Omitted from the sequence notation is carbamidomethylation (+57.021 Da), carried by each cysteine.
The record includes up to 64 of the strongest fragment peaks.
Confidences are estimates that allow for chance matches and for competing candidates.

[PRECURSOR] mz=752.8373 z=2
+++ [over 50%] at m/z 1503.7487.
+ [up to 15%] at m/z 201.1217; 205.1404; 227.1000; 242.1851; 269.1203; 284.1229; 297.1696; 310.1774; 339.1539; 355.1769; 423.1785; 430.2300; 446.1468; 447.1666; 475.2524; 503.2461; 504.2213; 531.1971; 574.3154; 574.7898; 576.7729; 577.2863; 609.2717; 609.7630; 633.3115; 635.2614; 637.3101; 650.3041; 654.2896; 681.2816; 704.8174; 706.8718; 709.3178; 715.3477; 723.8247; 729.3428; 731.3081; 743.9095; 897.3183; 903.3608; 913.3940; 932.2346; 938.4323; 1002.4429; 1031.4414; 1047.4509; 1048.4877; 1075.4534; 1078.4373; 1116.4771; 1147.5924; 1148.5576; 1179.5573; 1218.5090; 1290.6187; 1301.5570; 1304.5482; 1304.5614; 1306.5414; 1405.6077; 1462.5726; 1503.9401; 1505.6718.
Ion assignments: nothing assigned
Putative peptide: no peptide assigned

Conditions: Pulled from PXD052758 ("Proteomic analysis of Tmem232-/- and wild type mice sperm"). The sample was sourced from Mus musculus. Sample conditions: material: sperm from caudal epididymis; time: 8 weeks old; multiplexed genotypes: Tmem232 knockout and wild type. Protein digestion was performed with trypsin. Instrument | timsTOF Pro. Fragments with a clear isotope pattern were recalculated as singly charged ions.